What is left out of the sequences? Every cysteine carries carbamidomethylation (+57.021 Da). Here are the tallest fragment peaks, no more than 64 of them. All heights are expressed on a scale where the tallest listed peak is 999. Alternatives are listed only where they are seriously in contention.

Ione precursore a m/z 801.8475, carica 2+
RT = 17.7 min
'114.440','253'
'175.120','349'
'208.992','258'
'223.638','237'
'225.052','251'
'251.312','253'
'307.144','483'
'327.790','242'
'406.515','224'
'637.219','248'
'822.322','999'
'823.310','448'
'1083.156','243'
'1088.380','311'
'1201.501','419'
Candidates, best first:
  GSGSIIEHPCEECK: 60%
  none of these: 40%
Fragment annotation: 307.144 = y2 | 822.322 = y6 | 1201.501 = y9

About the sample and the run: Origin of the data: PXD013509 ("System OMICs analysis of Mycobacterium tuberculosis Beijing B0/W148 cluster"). Sample source (organism): Mycobacterium tuberculosis. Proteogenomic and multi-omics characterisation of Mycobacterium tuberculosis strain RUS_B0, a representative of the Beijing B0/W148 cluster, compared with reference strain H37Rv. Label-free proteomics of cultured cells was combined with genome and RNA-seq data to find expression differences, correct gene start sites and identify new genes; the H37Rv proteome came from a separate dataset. Sample conditions: material: cells; medium: Middlebrook 7H9 with OADC; extract: whole-cell lysate, in-gel trypsin digest. The protease used was trypsin. MS/MS acquired on Q Exactive.